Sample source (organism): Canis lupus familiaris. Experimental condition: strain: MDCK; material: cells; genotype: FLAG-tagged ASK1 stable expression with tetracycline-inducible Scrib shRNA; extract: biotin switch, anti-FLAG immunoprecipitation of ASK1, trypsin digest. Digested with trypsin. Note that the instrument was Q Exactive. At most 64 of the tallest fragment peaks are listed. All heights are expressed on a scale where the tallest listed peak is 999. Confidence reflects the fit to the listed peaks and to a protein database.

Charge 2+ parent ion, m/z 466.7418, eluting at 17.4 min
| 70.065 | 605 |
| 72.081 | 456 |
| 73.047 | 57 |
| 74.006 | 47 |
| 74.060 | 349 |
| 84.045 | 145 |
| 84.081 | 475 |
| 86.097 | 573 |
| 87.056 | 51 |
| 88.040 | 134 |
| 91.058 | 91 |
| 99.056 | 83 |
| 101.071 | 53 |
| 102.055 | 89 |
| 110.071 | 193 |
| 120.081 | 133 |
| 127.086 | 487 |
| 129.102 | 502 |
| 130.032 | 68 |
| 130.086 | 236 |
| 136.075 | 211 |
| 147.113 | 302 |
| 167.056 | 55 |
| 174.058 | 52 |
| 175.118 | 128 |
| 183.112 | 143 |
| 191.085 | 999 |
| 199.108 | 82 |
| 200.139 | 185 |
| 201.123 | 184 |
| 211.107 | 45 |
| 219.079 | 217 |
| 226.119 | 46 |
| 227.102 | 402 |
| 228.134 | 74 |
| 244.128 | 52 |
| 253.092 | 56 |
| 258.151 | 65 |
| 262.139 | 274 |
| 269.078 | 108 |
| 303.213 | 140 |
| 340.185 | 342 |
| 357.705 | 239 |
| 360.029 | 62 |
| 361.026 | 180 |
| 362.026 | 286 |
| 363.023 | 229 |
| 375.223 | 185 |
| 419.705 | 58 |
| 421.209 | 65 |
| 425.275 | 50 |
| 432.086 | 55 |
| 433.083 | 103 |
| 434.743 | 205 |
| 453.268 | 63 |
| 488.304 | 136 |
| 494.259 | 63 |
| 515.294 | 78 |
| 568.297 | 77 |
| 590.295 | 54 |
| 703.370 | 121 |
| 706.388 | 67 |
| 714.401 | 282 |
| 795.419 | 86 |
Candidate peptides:
- M(+15.99)APEIIDK, 0.99
Formula: C40H69N9O14S | Error: +0.6 ppm | Matched intensity: 53% | Bond coverage: 5 of 7 | Precursor neutral mass: 931.469 Da
Explained peaks: imm P = 70.065, imm E-18 = 84.045, imm K-17 = 84.081, imm L/I = 86.097, imm D = 88.040, imm E = 102.055, y1-18 = 129.102, y1-17 = 130.086, y1 = 147.113, a2 = 191.085, b2 = 219.079, y2-18 = 244.128, y2 = 262.139, PEI internal = 340.185, y6^2+ = 357.705, y3 = 375.223, precursor-64^2+ = 434.743, PEII internal = 453.268, y4 = 488.304, b5-64 = 494.259, PEIID internal = 568.297, y6 = 714.401